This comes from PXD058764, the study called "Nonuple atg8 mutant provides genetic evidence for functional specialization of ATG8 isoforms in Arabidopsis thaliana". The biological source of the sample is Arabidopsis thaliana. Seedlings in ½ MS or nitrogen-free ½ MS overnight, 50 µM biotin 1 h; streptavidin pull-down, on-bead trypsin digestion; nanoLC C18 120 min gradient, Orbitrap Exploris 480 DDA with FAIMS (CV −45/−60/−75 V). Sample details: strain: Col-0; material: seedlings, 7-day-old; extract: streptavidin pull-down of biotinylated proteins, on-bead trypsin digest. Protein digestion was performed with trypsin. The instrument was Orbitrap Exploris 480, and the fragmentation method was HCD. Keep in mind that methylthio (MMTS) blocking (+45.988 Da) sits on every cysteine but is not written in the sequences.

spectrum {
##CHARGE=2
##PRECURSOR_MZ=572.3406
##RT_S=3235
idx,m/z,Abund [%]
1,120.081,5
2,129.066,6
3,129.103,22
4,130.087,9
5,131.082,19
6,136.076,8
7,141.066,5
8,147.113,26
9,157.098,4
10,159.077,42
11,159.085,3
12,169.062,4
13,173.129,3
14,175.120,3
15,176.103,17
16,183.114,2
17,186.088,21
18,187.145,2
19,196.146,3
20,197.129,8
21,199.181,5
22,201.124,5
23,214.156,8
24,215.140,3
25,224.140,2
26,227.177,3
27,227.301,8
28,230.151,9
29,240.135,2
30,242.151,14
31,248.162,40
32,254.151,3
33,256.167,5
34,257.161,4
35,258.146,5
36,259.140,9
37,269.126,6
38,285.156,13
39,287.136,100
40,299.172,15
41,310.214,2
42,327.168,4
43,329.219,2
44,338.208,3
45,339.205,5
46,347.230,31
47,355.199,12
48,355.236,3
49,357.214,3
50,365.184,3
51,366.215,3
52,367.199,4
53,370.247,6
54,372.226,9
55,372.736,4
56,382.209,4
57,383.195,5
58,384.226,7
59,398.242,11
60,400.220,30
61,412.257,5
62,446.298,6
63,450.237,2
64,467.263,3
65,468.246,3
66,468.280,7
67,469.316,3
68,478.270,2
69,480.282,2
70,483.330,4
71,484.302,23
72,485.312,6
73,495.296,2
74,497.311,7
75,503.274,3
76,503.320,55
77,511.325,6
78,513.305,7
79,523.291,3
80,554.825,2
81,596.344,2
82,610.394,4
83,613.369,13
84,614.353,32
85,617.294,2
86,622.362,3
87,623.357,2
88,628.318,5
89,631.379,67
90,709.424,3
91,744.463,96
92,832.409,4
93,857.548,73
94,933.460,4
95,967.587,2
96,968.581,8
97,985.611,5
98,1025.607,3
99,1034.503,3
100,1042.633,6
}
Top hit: TGQLIQGVVTK
Estimated confidence: high, 99%
Modifications: none; Order not shown by the fragments: none
Fragment ions:
m/z 287.14: b3
m/z 744.46: y7
m/z 857.55: y8
m/z 631.38: y6
m/z 503.32: y5
m/z 159.08: b2
m/z 248.16: y2
m/z 614.35: y6-17
m/z 347.23: y3
m/z 400.22: b4
m/z 147.11: y1
m/z 484.30: y9-18(2+)
m/z 129.10: y1-18
m/z 186.09: internal-GQ
m/z 131.08: a2
m/z 299.17: internal-GQL
m/z 242.15: internal-QL
m/z 613.37: y6-18
m/z 285.16: internal-QGV
m/z 398.24: internal-IQGV
m/z 130.09: y1-17
m/z 372.23: a4
m/z 230.15: y2-18
m/z 259.14: a3
m/z 968.58: y9-17
m/z 214.16: internal-QL-28
m/z 513.31: b5
m/z 384.23: internal-QGVV
m/z 446.30: y4
m/z 1042.63: y10
m/z 485.31: y5-18
m/z 269.13: b3-18
m/z 412.26: internal-GQLI
m/z 256.17: internal-GVV
m/z 141.07: b2-18
m/z 383.20: b4-17
m/z 199.18: internal-LI-28
m/z 985.61: y9
m/z 201.12: internal-VT
m/z 382.21: b4-18
m/z 372.74: y7(2+)
m/z 157.10: internal-GV
m/z 173.13: internal-VT-28
m/z 227.18: internal-LI
m/z 1025.61: y10-17
m/z 357.21: internal-GVVT
m/z 355.24: internal-QLI
m/z 183.11: internal-VT-18
m/z 329.22: y3-18
m/z 623.36: b6-18
m/z 495.30: b5-18